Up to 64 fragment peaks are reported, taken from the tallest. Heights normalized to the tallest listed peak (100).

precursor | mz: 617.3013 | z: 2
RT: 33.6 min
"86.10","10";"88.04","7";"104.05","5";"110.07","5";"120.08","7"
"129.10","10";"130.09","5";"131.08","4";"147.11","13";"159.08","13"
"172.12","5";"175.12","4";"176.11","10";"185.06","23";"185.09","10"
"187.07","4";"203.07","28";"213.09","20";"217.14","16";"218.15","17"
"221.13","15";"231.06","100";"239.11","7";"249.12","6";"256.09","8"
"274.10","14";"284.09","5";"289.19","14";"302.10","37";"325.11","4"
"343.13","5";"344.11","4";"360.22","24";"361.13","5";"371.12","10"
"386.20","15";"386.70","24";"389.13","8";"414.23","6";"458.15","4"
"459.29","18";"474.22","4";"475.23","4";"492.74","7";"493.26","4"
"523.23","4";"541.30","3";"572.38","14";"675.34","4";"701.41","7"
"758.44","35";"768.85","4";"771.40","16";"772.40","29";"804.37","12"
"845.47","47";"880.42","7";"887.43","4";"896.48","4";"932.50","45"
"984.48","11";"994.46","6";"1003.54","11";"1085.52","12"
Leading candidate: DDASSGEIVAAAK (confidence 99%)
Modified residues: none | Chemical formula: C50H84N14O22 | Bonds covered: 11 of 12 | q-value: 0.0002 | Neutral mass: 1232.588 Da
Labelled peaks:
- 147.11: y1 +K
- 218.15: y2 +A
- 289.19: y3 +A
- 360.22: y4 +A
- 459.29: y5 +V
- 572.38: y6 +I
- 701.41: y7 +E
- 758.44: y8 +G
- 845.47: y9 +S
- 932.50: y10 +S
- 1003.54: y11 +A
- 231.06: b2 +DD
- 302.10: b3 +A
- 389.13: b4 +S
- 129.10: y1-H2O
- 130.09: y1-NH3
- 414.23: y9-H2O++
- 284.09: b3-H2O
- 371.12: b4-H2O
- 458.15: b5-H2O
- 88.04: a1
- 203.07: a2
- 274.10: a3
- 361.13: a4
- 131.08: internal AS-CO
- 159.08: internal AS
- 187.07: internal DA
- 86.10: L/I immonium

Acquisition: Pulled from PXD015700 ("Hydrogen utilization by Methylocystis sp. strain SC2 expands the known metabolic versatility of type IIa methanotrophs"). Taxonomy: Methylocystis hydrogenophila. The sample: strain: SC2; material: cells. Enzymatic digestion was performed using trypsin. Acquired on Q Exactive.